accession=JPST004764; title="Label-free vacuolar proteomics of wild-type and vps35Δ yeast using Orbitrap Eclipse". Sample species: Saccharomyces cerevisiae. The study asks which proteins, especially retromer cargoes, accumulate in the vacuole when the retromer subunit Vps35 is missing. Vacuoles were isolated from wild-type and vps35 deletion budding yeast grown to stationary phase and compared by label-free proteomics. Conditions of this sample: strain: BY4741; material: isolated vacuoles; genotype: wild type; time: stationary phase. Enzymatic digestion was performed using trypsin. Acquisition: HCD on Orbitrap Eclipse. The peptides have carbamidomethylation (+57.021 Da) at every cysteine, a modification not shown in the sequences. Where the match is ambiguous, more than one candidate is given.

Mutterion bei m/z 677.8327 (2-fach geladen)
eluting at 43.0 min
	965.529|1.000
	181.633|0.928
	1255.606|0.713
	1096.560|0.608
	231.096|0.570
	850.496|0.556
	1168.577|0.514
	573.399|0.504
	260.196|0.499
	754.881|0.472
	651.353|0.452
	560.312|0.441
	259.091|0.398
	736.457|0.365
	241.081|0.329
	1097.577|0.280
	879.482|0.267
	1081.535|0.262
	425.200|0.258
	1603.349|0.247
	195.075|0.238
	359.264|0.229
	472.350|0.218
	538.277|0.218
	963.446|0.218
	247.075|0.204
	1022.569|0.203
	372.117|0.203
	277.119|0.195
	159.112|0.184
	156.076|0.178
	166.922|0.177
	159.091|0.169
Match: EEMDNYTLVLK, probability 0.99
Modifications: none
Theoretical neutral mass: 1353.6486 Da
Bond coverage: 8 of 10
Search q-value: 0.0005
Protein: Putative Xaa-Pro aminopeptidase FRA1 (FRA1, Q07825)
Residues: 575-585
Protein's organism: Saccharomyces cerevisiae
Neutral mass: 1353.651 Da
Order taken from the database: L10-K11
Annotated peaks: {"y8": 965.53, "y9": 1096.56, "a2": 231.10, "y7": 850.50, "y5": 573.40, "y2": 260.20, "b2": 259.09, "y6": 736.46, "b2-H2O": 241.08, "y3": 359.26, "y4": 472.35, "int. MD": 247.08, "b3-H2O": 372.12}
Probably co-isolated: VSSSDLDLLYDK (2+, m/z 677.84): y3 425.20, y7 879.48, y9 1081.54, y11 1255.61